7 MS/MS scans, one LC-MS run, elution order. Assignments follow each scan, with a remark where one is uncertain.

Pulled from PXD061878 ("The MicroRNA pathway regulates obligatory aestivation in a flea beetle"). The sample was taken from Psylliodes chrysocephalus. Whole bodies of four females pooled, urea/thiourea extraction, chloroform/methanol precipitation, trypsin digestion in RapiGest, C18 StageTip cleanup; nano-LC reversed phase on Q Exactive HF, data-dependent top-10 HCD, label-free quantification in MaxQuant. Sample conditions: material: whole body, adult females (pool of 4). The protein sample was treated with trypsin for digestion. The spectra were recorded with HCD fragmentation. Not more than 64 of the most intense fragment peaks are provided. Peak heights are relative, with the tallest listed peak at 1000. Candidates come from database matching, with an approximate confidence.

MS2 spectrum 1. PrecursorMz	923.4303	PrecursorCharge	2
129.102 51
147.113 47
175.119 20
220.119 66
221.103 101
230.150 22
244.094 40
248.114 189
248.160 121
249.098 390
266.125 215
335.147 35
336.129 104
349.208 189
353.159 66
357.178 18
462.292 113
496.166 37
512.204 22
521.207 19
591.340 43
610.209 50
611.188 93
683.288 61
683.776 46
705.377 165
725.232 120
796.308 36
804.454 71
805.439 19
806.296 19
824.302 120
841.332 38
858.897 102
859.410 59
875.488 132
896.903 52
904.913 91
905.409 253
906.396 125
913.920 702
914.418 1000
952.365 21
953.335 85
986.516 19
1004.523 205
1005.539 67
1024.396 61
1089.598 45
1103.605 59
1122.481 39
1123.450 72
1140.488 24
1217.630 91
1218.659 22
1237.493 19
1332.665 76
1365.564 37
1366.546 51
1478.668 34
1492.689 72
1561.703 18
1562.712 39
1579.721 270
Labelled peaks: 147.11 y(1) | 248.16 y(2) | 349.21 y(3) | 462.29 y(4) | 591.34 y(5) | 705.38 y(6) | 804.45 y(7) | 875.49 y(8) | 1004.52 y(9) | 1103.61 y(10) | 1217.63 y(11) | 1332.67 y(12) | 1492.69 y(13) | 1579.72 y(14) | 858.90 y(15)++ | 266.13 b(2) | 353.16 b(3) | 841.33 b(7) | 521.21 b(9)++ | 1140.49 b(10) | 129.10 y(1)-H2O | 230.15 y(2)-H2O | 986.52 y(9)-H2O | 1561.70 y(14)-H2O | 1562.71 y(14)-NH3 | 248.11 b(2)-H2O | 249.10 b(2)-NH3 | 335.15 b(3)-H2O | 336.13 b(3)-NH3 | 496.17 b(4)-NH3 | 610.21 b(5)-H2O | 611.19 b(5)-NH3 | 725.23 b(6)-NH3 | 824.30 b(7)-NH3 | 952.37 b(8)-H2O | 953.34 b(8)-NH3 | 1024.40 b(9)-NH3 | 512.20 b(9)-H2O++ | 1122.48 b(10)-H2O | 1123.45 b(10)-NH3 | 1237.49 b(11)-NH3 | 1365.56 b(12)-H2O | 1366.55 b(12)-NH3 | 683.29 b(12)-H2O++ | 683.78 b(12)-NH3++ | 913.92 parent-H2O++ | 914.42 parent-NH3++ | 244.09 int. NE | 357.18 int. NEI
What it could be:
- QHSC[Carbamidomethyl]DNVEAVNEITTK as its M+1 isotope (prob. 99%)

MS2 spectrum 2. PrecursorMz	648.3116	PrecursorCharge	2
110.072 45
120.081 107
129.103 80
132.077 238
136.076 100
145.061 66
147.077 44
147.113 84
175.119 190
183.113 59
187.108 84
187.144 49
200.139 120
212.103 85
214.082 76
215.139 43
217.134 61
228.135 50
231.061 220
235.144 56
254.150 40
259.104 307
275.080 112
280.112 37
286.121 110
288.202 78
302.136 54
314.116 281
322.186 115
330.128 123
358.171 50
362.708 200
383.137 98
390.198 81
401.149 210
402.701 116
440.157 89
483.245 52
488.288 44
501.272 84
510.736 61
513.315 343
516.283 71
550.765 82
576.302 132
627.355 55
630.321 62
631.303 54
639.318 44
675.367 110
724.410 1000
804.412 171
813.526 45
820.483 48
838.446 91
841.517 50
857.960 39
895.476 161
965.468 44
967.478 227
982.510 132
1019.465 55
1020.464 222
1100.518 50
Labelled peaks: 175.12 y(1) | 288.20 y(2) | 513.32 y(4) | 627.36 y(5) | 724.41 y(6) | 362.71 y(6)++ | 838.45 y(7) | 895.48 y(8) | 982.51 y(9) | 314.12 b(3) | 401.15 b(4) | 965.47 y(9)-NH3 | 483.25 y(9)-NH3++ | 383.14 b(4)-H2O | 440.16 b(5)-H2O | 286.12 a(3) | 145.06 int. SG | 187.11 int. VS | 212.10 int. NP | 259.10 int. SGN | 358.17 int. VSGN
What it could be:
- C[Pyro-carbamidomethyl]AVSGNPNPQIR (prob. 70%)

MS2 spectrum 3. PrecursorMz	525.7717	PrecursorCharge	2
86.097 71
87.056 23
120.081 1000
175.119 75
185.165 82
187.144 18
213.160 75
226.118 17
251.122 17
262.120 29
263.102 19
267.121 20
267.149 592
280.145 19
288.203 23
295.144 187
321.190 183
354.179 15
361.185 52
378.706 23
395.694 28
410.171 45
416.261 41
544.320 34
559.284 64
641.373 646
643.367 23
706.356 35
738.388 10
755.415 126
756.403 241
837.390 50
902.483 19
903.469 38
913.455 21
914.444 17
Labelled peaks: 175.12 y(1) | 288.20 y(2) | 416.26 y(3) | 544.32 y(4) | 641.37 y(5) | 321.19 y(5)++ | 756.40 y(6) | 378.71 y(6)++ | 903.47 y(7) | 295.14 b(2) | 410.17 b(3) | 267.15 a(2) | 226.12 int. PQ | 263.10 int. FN[Deamidated] | 354.18 int. PQQ | 86.10 imm. L/I | 120.08 imm. F
What it could be:
- FFN[Deamidated]PQQLR (prob. 99%)

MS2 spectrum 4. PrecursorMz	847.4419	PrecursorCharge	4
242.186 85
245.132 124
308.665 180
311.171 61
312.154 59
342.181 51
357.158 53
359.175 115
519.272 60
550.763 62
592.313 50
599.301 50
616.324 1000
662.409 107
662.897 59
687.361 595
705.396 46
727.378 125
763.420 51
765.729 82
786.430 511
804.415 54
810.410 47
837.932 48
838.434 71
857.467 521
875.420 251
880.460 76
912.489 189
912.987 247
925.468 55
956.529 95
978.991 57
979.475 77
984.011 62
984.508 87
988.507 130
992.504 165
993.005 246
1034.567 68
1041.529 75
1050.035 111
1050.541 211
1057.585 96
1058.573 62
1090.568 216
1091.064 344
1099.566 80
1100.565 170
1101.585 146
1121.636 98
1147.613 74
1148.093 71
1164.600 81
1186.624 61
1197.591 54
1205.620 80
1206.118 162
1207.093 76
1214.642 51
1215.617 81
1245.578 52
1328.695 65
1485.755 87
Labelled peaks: 519.27 y(4) | 616.32 y(5) | 308.67 y(5)++ | 687.36 y(6) | 786.43 y(7) | 857.47 y(8) | 956.53 y(9) | 1057.59 y(10) | 1186.62 y(11) | 242.19 b(2) | 1121.64 b(11) | 1485.76 b(14) | 993.01 b(19)++ | 1050.04 b(20)++ | 1099.57 b(21)++ | 599.30 y(5)-NH3 | 662.41 b(6)-H2O | 984.01 b(19)-H2O++ | 984.51 b(19)-NH3++ | 1041.53 b(20)-NH3++ | 1090.57 b(21)-H2O++ | 1091.06 b(21)-NH3++ | 1205.62 b(23)-H2O++ | 342.18 int. PPF | 1050.54 b(20)++ isotope | 1206.12 b(23)-H2O++ isotope
What it could be:
- LKPPFPADVGVFGC[Carbamidomethyl]PTTVTNVETVAVAPAIC[Carbamidomethyl]R as its M+3 isotope (prob. 70%)
- LKPPFPADVGVFGC[Carbamidomethyl]PTTVTN[Deamidated]VETVAVAPAIC[Carbamidomethyl]R as its M+2 isotope (prob. 15%)
A deamidated peptide is hard to tell from a heavier isotope of the unmodified one.

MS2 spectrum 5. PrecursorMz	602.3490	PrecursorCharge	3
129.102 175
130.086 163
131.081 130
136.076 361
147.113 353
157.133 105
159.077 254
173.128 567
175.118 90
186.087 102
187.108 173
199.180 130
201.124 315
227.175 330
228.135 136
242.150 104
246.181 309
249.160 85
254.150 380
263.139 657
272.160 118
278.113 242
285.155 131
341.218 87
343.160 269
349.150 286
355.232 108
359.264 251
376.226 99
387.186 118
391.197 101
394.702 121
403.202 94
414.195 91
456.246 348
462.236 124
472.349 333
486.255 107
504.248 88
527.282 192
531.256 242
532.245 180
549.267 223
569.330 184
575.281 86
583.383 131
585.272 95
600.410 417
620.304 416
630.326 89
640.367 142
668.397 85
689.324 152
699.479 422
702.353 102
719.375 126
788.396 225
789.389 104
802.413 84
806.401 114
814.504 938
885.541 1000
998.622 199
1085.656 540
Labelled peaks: 147.11 y(1) | 246.18 y(2) | 359.26 y(3) | 472.35 y(4) | 600.41 y(5) | 699.48 y(6) | 814.50 y(7) | 885.54 y(8) | 998.62 y(9) | 1085.66 y(10) | 159.08 b(2) | 272.16 b(3) | 549.27 b(5) | 620.30 b(6) | 719.38 b(7) | 806.40 b(8) | 129.10 y(1)-H2O | 130.09 y(1)-NH3 | 583.38 y(5)-NH3 | 254.15 b(3)-H2O | 531.26 b(5)-H2O | 532.25 b(5)-NH3 | 702.35 b(7)-NH3 | 788.40 b(8)-H2O | 131.08 a(2) | 173.13 int. SL-CO | 186.09 int. NA | 187.11 int. VS | 199.18 int. LL-CO | 201.12 int. SL | 227.18 int. LL | 228.14 int. VQ | 242.15 int. QL | 278.11 int. YN | 285.16 int. NAV | 341.22 int. VQL | 343.16 int. DVQ | 349.15 int. YNA | 355.23 int. QLL | 387.19 int. SLAD | 391.20 int. LYN | 414.20 int. ADVQ | 456.25 int. DVQL | 462.24 int. LYNA | 136.08 imm. Y
What it could be:
- ASLYNAVSLADVQLLVK as its M+1 isotope (prob. 99%)

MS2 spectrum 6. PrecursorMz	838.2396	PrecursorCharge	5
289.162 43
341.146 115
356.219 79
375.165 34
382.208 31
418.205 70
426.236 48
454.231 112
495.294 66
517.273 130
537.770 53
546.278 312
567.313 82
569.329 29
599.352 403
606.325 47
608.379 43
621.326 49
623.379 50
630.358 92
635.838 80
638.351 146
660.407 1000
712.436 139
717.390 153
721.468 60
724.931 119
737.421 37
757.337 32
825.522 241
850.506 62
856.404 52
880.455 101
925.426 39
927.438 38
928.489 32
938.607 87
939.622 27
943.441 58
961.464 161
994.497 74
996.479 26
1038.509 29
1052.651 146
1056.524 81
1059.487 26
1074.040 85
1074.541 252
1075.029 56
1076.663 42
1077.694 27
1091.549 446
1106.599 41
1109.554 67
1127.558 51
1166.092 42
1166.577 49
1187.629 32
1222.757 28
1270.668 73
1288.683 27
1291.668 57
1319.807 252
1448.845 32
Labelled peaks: 289.16 y(2) | 418.21 y(3) | 517.27 y(4) | 630.36 y(5) | 717.39 y(6) | 880.46 y(7) | 994.50 y(8) | 1091.55 y(9) | 546.28 y(9)++ | 1291.67 y(11) | 1074.04 y(19)++ | 1109.55 y(20)++ | 1166.09 y(21)++ | 569.33 b(5) | 961.46 b(8) | 1074.54 b(9) | 1187.63 b(10) | 1288.68 b(11) | 537.77 y(9)-NH3++ | 1270.67 b(11)-H2O | 341.15 int. PEN | 375.17 int. PNY | 454.23 int. LPEN | 567.31 int. PENIL | 638.35 int. PENILA
What it could be:
- LVINENYDIITLPENILAPTDDKEAVSIPNYSLVENR as its M+2 isotope (prob. 80%)
- LVINENYDIITLPEN[Deamidated]ILAPTDDKEAVSIPNYSLVENR as its M+1 isotope (prob. 10%)
A deamidated peptide is hard to tell from a heavier isotope of the unmodified one.

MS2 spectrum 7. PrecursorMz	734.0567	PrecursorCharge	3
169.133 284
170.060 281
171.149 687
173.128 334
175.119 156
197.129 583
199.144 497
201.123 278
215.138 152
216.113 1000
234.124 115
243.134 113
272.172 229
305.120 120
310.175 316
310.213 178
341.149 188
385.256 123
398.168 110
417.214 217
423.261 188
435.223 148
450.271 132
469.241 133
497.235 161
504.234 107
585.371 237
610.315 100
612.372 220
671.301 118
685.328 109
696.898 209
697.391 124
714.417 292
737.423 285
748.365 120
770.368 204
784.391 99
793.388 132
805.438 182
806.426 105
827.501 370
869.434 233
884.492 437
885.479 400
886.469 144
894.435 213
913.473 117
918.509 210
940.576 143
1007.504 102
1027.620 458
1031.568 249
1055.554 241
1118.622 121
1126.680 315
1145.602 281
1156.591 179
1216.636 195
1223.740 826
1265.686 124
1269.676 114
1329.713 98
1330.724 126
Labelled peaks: 310.18 y(2) | 423.26 y(3) | 737.42 y(6) | 884.49 y(7) | 1031.57 y(8) | 1145.60 y(9) | 1216.64 y(10) | 1329.71 y(11) | 913.47 y(17)++ | 199.14 b(2) | 770.37 b(9) | 869.43 b(10) | 171.15 a(2) | 398.17 int. PGGEG | 497.24 int. PGGEGV | 1330.72 y(11) isotope
What it could be:
- VVSSPGGEGVLANFFNSLLYK as its M+2 isotope (prob. 99%)